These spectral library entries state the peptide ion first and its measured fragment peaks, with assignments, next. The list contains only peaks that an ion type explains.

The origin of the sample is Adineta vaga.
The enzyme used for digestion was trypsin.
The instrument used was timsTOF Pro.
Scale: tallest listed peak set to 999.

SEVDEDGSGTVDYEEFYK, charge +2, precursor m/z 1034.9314
217.083 134 b2
431.177 165 b4
457.244 456 y3
532.228 254 a5
542.211 170 b5-H2O
560.221 999 b5
586.288 301 y4
675.247 826 b6
714.259 350 b7-H2O
715.331 608 y5
732.271 407 b7
791.309 117 a8
801.288 267 b8-H2O
811.327 135 y14-NH3²⁺
819.298 424 b8
858.316 155 b9-H2O
868.858 132 y15-NH3²⁺
876.322 165 b9
926.892 387 y16²⁺
959.361 218 b10-H2O
977.376 106 b10
993.423 653 y7
994.421 661 y7 iso1
1025.923 982 precursor-H2O²⁺
1092.495 424 y8
1193.541 171 y9
1250.553 410 y10
1251.563 540 y10 iso1
1337.592 121 y11
1394.607 395 y12
Match probability: 99%

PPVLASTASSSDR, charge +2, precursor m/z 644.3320
294.185 116 b3
310.214 193 internal PVL
407.263 229 b4
551.238 312 y5
595.805 796 y12²⁺
604.271 120 y6-H2O
622.280 251 y6
635.326 244 precursor-H2O²⁺
723.330 240 y7
810.360 864 y8
824.453 87 b9
881.398 999 y9
994.477 587 y10
1093.551 353 y11
1190.602 461 y12
Match probability: 99%